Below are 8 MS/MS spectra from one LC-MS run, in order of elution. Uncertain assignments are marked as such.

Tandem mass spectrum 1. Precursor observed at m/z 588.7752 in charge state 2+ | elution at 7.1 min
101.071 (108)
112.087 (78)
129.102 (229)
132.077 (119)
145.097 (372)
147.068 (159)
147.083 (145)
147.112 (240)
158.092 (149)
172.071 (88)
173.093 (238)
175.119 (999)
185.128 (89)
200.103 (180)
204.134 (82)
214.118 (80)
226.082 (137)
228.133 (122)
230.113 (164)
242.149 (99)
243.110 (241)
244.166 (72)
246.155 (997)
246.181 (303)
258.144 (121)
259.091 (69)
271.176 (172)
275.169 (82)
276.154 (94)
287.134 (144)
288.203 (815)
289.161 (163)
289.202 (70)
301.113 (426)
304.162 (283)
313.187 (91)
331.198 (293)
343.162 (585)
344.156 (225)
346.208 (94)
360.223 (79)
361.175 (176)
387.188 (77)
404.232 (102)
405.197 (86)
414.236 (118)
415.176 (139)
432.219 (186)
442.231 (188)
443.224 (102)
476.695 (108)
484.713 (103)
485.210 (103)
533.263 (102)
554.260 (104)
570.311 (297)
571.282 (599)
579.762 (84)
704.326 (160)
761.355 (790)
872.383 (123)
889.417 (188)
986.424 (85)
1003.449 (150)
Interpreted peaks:
175.119: y1 +R
246.155: y2 +A
432.219: y4 +GE
533.263: y5 +T
704.326: y7 +NG
761.355: y8 +G
889.417: y9 +Q
1003.449: y10 +N
173.093: b2 +TA
287.134: b3 +N
158.092: y1-NH3
344.156: y7-NH3++
872.383: y9-NH3
986.424: y10-NH3
145.097: a2
579.762: prec-NH3++
101.071: immonium Q
112.087: immonium R-NH3
Match: TANQGNGTGEAR with an M+1 precursor
Conf.: 99%
Mods: none | Intensity explained: 38% | Measured neutral mass: 1175.536 Da (M+1 peak) | Residues whose order the peaks leave open: T1-A2, N6-G7, G9-E10

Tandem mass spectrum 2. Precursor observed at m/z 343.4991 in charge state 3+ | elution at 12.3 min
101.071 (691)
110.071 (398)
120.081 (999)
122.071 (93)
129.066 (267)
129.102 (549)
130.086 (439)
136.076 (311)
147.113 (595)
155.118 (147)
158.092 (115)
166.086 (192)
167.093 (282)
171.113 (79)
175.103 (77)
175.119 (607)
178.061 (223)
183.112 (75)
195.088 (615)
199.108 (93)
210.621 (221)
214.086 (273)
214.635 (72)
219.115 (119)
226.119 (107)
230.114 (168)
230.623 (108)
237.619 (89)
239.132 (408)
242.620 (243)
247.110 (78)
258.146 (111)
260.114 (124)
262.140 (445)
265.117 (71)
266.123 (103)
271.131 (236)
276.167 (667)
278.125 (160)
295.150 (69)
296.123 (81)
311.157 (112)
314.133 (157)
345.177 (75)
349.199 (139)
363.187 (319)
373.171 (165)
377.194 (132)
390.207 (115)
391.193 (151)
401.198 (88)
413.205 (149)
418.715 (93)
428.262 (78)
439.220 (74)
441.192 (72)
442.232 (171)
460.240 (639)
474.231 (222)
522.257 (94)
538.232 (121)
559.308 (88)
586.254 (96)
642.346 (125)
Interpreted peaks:
147.113: y1 +K
262.140: y2 +D
363.187: y3 +T
460.240: y4 +P
230.623: y4++
559.308: y5 +V
129.066: b2 +GA
129.102: y1-H2O
130.086: y1-NH3
345.177: y3-H2O
442.232: y4-H2O
642.346: y6-CH4SO
101.071: a2
158.092: a3
266.123: int. AGH
296.123: int. PTD-H2O
314.133: int. PTD
413.205: int. VPTD
441.192: int. GHM[+15.9949]V
110.071: immonium H
Match: GAGHM[+15.9949]VPTDK
Conf.: 98%
Mods: oxidation on M5 | Precursor error: -0.2 ppm | Intensity explained: 39% | Measured neutral mass: 1027.475 Da | Residues whose order the peaks leave open: G1-A2, G3-M5

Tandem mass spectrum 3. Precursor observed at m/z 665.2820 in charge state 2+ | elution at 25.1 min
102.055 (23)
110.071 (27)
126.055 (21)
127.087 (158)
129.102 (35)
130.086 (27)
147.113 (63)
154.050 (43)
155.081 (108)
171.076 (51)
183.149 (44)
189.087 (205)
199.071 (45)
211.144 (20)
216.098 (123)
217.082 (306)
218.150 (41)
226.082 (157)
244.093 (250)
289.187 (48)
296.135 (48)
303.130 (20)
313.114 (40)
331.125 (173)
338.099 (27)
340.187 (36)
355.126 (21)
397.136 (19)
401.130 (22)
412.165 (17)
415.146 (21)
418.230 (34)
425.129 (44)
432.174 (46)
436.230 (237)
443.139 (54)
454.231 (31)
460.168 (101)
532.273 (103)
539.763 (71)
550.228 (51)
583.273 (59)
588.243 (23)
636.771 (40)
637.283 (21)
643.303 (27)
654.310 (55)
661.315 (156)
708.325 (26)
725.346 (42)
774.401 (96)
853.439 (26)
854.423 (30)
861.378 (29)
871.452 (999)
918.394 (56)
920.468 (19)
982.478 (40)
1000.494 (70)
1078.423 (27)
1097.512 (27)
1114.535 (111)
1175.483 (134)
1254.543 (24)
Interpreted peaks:
147.113: y1 +K
550.228: y4 +C[+57.0215]NE
861.378: y7 +PVN[+0.9840]
918.394: y8 +G
1078.423: y9 +C[+57.0215]
1175.483: y10 +P
588.243: y10++
636.771: y11++ +P
155.081: b2 +GP
412.165: b4 +PC[+57.0215]
129.102: y1-H2O
130.086: y1-NH3
127.087: a2
102.055: immonium E
Match: GPPC[+57.0215]GPVN[+0.9840]C[+57.0215]NEK
Conf.: 85%
Mods: carbamidomethylation on C4, deamidation on N8 and carbamidomethylation on C9 | Precursor error: +0.4 ppm | Intensity explained: 15% | Measured neutral mass: 1328.549 Da | Residues whose order the peaks leave open: P6-N8, C9-E11

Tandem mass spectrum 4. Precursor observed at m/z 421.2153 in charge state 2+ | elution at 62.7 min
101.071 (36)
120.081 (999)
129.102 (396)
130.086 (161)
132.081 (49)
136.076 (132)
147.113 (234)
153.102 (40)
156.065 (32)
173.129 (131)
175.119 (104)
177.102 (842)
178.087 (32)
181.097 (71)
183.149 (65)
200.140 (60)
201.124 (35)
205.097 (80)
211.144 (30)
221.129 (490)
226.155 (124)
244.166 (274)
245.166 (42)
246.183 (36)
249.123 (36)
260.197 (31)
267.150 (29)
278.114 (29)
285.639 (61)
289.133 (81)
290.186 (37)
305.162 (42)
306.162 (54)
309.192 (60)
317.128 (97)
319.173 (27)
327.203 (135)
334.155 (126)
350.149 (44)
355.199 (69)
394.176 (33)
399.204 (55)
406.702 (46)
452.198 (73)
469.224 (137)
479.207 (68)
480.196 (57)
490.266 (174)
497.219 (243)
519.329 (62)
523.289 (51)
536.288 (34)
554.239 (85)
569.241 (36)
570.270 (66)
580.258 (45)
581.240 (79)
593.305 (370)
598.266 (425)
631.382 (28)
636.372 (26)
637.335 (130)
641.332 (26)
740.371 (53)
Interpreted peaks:
147.113: y1 +K
244.166: y2 +P
327.203: y3 +T[-18.0106]
490.266: y4 +Y
637.335: y5 +F
319.173: y5++
205.097: b2 +GF
598.266: b5 +FYT[-18.0106]
129.102: y1-H2O
130.086: y1-NH3
226.155: y2-H2O
309.192: y3-H2O
334.155: b3-H2O
497.219: b4-H2O
580.258: b5-H2O
177.102: a2
570.270: a5
153.102: int. T[-18.0106]P-CO
181.097: int. T[-18.0106]P
394.176: int. FYT[-18.0106]
120.081: immonium F
136.076: immonium Y
Match: GFFYT[-18.0106]PK
Conf.: 90%
Mods: dehydration on T5 | Precursor error: -1.2 ppm | Intensity explained: 61% | Measured neutral mass: 840.416 Da | Residues whose order the peaks leave open: G1-F2

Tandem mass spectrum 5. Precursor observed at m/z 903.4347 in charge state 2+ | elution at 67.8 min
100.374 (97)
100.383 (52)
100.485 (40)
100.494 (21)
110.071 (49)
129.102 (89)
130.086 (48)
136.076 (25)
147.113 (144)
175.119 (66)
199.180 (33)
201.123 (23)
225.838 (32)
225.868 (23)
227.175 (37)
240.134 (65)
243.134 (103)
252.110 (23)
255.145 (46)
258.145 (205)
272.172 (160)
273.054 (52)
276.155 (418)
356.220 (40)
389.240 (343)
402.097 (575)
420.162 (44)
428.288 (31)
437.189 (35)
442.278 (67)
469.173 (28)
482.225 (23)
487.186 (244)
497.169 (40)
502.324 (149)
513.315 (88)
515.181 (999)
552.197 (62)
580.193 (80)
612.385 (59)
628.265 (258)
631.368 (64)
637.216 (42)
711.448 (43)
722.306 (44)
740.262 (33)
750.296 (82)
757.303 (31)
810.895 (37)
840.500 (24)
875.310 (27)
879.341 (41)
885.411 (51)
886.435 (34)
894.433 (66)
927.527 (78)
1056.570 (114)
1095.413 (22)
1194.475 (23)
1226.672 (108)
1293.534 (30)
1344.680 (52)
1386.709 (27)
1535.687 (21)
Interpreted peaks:
175.119: y1 +R
272.172: y2 +P
442.278: y4 +GI
513.315: y5 +A
612.385: y6 +V
711.448: y7 +V
840.500: y8 +E
927.527: y9 +S
1056.570: y10 +E
1226.672: y12 +GI
1386.709: y13 +C[+57.0215]
810.895: y15++ +D[-18.0106]H
420.162: b4
580.193: b5 +C[+57.0215]
637.216: b6 +G
750.296: b7 +I
879.341: b8 +E
1095.413: b10 +SE
1194.475: b11 +V
255.145: y2-NH3
552.197: a5
722.306: a7
894.433: prec-H2O++
110.071: immonium H
Match: GQD[-18.0106]HC[+57.0215]GIESEVVAGIPR
Conf.: 90%
Mods: dehydration on D3 and carbamidomethylation on C5 | Precursor error: +1.2 ppm | Intensity explained: 24% | Taxon: Homo sapiens | Measured neutral mass: 1804.855 Da | Residues whose order the peaks leave open: G1-Q2, D3-H4, G14-I15

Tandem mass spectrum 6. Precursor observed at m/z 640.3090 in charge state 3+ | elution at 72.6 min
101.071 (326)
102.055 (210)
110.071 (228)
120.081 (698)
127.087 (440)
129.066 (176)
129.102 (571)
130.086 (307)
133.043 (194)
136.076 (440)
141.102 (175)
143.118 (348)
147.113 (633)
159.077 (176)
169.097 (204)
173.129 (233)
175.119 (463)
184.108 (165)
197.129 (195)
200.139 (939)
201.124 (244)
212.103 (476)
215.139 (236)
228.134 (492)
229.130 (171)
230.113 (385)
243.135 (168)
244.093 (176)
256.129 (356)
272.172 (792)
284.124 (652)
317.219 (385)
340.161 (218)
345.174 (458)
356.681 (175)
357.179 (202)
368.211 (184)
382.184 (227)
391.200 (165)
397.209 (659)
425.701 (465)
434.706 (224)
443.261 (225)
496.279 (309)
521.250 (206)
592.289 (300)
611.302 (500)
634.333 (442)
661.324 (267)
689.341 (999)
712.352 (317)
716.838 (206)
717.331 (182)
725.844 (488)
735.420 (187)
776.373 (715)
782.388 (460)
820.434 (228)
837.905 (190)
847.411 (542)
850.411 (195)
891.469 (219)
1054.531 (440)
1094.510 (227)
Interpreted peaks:
175.119: y1 +R
521.250: y4 +SVC[+57.0215]
592.289: y5 +A
689.341: y6 +P
345.174: y6++
776.373: y7 +S
847.411: y8 +A
284.124: b2 +[+57.0215]-PE
397.209: b3 +I
496.279: b4 +V
611.302: b5 +D
712.352: b6 +T
127.087: a1
256.129: a2
102.055: immonium E
133.043: immonium C(cam)
Match: [+57.0215]-PEIVDTC[+57.0215]SLASPASVC[+57.0215]R
Conf.: 40%
Measured neutral mass: 1917.905 Da

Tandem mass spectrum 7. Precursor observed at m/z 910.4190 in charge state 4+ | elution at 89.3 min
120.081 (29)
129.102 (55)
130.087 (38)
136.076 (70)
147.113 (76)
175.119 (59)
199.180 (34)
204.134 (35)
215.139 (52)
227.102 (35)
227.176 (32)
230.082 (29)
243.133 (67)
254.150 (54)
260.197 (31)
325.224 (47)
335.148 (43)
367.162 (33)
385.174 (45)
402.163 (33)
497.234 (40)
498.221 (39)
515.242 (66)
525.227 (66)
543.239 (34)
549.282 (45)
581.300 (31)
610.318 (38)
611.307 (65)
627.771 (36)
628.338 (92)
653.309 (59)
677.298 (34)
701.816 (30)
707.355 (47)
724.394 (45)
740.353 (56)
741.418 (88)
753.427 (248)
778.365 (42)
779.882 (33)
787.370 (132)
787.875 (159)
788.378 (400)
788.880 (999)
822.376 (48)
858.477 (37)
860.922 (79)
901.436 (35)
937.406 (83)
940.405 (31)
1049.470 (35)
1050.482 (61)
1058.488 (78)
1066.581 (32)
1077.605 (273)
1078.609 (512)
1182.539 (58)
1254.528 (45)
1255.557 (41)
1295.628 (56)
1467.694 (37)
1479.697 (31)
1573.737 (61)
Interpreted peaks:
175.119: y1 +R
335.148: y2 +C[+57.0215]
549.282: y4 +TI
707.355: y6 +SA
822.376: y7 +D
937.406: y8 +D
1050.482: y9 +L
653.309: y12++ +PGT
1573.737: y16
787.370: y16++
1058.488: y22++
1254.528: b13
701.816: y14-NH3++
778.365: y16-H2O++
1049.470: y22-H2O++
254.150: b3-H3PO4
787.875: y16++ isotope
Match: LAS[+79.9663]PSGSTSSGLEVVAPEGTSAPGGGPGTLDDSATIC[+57.0215]R
Conf.: 50%
Alternative assignments: LASPSGS[+79.9663]TSSGLEVVAPEGTSAPGGGPGTLDDSATIC[+57.0215]R - 10%; LASPSGSTS[+79.9663]SGLEVVAPEGTSAPGGGPGTLDDSATIC[+57.0215]R - 10%; LASPSGSTSS[+79.9663]GLEVVAPEGTSAPGGGPGTLDDSATIC[+57.0215]R - 10%
Same sequence; the site is what is uncertain.
Measured neutral mass: 3637.647 Da

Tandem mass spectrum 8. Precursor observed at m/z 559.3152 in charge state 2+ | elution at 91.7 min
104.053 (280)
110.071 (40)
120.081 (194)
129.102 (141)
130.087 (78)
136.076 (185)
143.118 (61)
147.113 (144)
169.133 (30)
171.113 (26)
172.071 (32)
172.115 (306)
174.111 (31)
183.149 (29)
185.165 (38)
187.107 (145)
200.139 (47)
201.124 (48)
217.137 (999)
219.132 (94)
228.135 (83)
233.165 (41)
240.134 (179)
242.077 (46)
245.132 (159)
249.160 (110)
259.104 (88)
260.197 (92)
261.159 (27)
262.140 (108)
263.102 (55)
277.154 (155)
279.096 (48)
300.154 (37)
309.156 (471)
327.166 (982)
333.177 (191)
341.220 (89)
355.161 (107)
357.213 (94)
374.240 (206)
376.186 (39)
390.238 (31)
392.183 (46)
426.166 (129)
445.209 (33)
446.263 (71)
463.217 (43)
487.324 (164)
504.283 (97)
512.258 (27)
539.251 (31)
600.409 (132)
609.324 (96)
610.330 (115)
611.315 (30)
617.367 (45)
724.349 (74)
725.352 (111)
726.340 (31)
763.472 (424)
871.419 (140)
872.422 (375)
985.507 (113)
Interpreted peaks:
147.113: y1 +K
260.197: y2 +L
374.240: y3 +N
487.324: y4 +I
600.409: y5 +I
763.472: y6 +Y
242.077: b3 +SD[-18.0106]G
355.161: b4 +I
129.102: y1-H2O
130.087: y1-NH3
357.213: y3-NH3
327.166: a4
136.076: immonium Y
Match: SD[-18.0106]GIYIINLK
Conf.: 70%
Alternative assignments: S[-18.0106]DGIYIINLK - 20%
Same sequence; the site is what is uncertain.
Measured neutral mass: 1116.616 Da

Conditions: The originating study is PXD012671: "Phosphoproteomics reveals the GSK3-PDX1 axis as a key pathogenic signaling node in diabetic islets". Species in the dataset: Homo sapiens and Mus musculus. Enzyme: trypsin. Recorded with HCD fragmentation (instrument: Q Exactive).